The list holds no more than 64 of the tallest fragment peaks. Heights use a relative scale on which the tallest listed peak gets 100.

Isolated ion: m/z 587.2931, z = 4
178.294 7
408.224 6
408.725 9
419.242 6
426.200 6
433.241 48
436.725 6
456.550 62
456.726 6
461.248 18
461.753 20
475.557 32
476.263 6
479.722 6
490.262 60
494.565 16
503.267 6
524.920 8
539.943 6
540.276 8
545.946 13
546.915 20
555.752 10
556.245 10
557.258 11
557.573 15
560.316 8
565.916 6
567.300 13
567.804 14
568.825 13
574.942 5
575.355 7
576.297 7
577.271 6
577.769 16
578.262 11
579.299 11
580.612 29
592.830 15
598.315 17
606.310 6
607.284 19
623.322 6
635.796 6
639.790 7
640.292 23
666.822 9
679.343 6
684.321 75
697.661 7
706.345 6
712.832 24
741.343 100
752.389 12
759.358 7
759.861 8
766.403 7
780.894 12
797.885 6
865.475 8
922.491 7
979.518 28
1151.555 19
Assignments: 433.241 = b9(2+), 456.550 = y14(3+), 461.753 = b10(2+), 475.557 = y15(3+), 490.262 = b11(2+), 494.565 = y16(3+), 503.267 = y4, 567.300 = b13(2+), 567.804 = b13(2+) isotope, 598.315 = b6, 607.284 = y12(2+), 635.796 = y13(2+), 684.321 = y14(2+), 697.661 = y23(3+), 712.832 = y15(2+), 741.343 = y16(2+), 752.389 = b8, 797.885 = y17(2+), 865.475 = b9, 922.491 = b10, 979.518 = b11
Candidates: {"VRPGGMPGLGGPGPGPGASEDRDGR": "high"}
Modified residues: none
Elemental formula: C96H156N34O33S
Calculated monoisotopic mass: 2345.1295 Da
Protein match: SR-related and CTD-associated factor 4 (Scaf4, Q7TSH6)
Location: 955-979
Organism: Mus musculus
Observed mass: 2345.143 Da
Order not shown by the fragments: V1-R2, P3-M6, P7-G8, P14-D21, R22-R25

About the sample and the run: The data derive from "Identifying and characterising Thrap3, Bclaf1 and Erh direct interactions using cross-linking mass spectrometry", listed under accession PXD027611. Sample from Mus musculus. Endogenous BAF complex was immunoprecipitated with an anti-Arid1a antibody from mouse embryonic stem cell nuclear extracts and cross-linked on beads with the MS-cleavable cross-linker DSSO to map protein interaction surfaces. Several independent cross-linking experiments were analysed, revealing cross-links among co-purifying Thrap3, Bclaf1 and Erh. The sample was digested using trypsin. Acquisition: CID on Orbitrap Fusion Lumos.